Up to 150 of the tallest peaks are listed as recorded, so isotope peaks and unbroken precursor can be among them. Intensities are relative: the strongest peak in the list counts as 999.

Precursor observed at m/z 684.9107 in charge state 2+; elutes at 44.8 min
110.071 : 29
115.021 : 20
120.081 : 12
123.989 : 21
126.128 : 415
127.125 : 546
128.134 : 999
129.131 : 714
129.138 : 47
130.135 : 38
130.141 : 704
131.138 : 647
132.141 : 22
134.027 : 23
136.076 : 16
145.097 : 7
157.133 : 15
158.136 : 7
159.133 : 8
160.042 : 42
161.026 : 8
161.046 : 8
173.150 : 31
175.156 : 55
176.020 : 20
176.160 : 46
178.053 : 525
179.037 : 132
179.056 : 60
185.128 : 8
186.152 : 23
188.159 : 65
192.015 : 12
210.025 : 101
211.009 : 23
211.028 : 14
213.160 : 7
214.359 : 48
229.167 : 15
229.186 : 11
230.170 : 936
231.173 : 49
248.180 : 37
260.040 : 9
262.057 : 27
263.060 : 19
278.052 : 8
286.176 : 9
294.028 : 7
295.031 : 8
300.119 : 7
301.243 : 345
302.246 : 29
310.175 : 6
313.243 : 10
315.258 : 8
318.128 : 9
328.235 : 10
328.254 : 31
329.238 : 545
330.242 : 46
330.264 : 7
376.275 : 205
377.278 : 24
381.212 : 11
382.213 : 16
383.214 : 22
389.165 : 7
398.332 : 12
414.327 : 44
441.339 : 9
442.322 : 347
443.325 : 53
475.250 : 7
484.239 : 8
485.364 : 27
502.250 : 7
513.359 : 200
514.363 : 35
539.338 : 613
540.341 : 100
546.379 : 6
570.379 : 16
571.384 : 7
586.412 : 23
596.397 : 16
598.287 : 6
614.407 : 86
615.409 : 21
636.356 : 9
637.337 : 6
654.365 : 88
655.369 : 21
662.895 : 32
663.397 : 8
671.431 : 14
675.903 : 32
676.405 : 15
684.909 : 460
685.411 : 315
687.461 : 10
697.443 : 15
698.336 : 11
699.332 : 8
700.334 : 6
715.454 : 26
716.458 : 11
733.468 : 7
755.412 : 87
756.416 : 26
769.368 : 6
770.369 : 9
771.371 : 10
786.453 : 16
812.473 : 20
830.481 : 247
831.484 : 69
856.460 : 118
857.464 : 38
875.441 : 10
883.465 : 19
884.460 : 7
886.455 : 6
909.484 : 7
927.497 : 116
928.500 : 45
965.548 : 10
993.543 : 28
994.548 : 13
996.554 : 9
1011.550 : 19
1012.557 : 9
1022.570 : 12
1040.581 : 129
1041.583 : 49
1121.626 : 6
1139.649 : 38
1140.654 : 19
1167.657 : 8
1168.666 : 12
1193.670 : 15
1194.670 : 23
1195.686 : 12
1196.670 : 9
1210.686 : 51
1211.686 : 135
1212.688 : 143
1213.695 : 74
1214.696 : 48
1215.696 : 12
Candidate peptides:
1) (+229.16)-VLATTDYK(+229.16)	99%
Elemental formula: C57[13C]8H107N11[15N]2O18 | Theoretical neutral mass: 1367.8066 Da | Error: +0.2 ppm | Explained intensity: 80% | Bond coverage: 7 of 7 | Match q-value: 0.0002 | Observed mass: 1367.807 Da
Marked peaks: 126.128 -> reporter, 127.125 -> reporter, 128.134 -> reporter, 129.131 -> reporter, 129.138 -> reporter, 130.135 -> reporter, 130.141 -> reporter, 131.138 -> reporter, 132.141 -> reporter iso1, 136.076 -> Imm-Y, 157.133 -> int LA-CO, 185.128 -> int LA, 230.170 -> tag ion, 231.173 -> tag ion iso1, 286.176 -> int LAT, 300.119 -> int TTD-H2O, 301.243 -> a1, 302.246 -> a1 iso1, 318.128 -> int TTD, 329.238 -> b1, 330.242 -> b1 iso1, 376.275 -> y1, 377.278 -> y1 iso1, 389.165 -> int ATTD, 414.327 -> a2, 442.322 -> b2, 443.325 -> b2 iso1, 485.364 -> a3, 513.359 -> b3, 514.363 -> b3 iso1, 539.338 -> y2, 540.341 -> y2 iso1, 586.412 -> a4, 596.397 -> b4-H2O, 614.407 -> b4, 615.409 -> b4 iso1, 636.356 -> y3-H2O, 637.337 -> y3-NH3, 654.365 -> y3, 655.369 -> y3 iso1, 675.903 -> prec-H2O++, 676.405 -> prec-H2O++ iso1, 684.909 -> prec++, 685.411 -> prec++ iso1, 687.461 -> a5, 697.443 -> b5-H2O, 715.454 -> b5, 716.458 -> b5 iso1, 755.412 -> y4, 756.416 -> y4 iso1, 812.473 -> b6-H2O, 830.481 -> b6, 831.484 -> b6 iso1, 856.460 -> y5, 857.464 -> y5 iso1, 909.484 -> y6-H2O, 927.497 -> y6, 928.500 -> y6 iso1, 965.548 -> a7, 993.543 -> b7, 994.548 -> b7 iso1, 1022.570 -> y7-H2O, 1040.581 -> y7, 1041.583 -> y7 iso1

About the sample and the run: The peptides result from digestion with trypsin.